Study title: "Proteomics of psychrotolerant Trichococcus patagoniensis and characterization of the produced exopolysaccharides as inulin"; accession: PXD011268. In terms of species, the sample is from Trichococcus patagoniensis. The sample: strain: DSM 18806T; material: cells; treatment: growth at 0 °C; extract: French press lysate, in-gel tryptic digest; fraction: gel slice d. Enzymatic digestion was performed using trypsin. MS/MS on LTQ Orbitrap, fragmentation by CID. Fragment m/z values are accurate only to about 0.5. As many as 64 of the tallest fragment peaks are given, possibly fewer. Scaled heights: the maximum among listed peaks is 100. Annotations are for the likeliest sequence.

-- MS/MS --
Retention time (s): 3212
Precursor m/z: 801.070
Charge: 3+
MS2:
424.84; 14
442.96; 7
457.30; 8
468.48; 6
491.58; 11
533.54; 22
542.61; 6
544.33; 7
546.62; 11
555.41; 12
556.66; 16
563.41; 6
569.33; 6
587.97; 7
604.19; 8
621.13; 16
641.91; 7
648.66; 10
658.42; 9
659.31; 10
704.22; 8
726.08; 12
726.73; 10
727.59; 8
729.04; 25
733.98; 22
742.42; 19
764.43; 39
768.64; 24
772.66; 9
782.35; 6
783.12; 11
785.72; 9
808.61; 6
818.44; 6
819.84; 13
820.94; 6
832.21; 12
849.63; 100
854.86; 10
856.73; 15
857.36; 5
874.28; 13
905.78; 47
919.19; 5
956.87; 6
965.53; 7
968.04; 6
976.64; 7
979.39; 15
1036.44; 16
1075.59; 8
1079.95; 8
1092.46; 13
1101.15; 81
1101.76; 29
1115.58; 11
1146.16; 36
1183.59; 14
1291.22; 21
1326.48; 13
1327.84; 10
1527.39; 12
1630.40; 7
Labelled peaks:
m/z 621.13: y10^2
m/z 704.22: b6
m/z 729.04: y12^2
m/z 742.42: y6
m/z 764.43: y13^2
m/z 772.66: b14^2
m/z 849.63: y15^2
m/z 874.28: b8
m/z 905.78: y16^2
m/z 979.39: y17^2
m/z 1036.44: y18^2 or b19-18^2
m/z 1101.15: y19^2
m/z 1183.59: y9
m/z 1327.84: y11
Match: TVENFLGLAESGYYDGIIFHR, probability 99%
Molecular formula: C111H161N27O33; Bonds covered: 11 of 20; From protein: Peptidyl-prolyl cis-trans isomerase (C8U37_112116, A0A2T5IJ42); Measured neutral mass: 2400.188 Da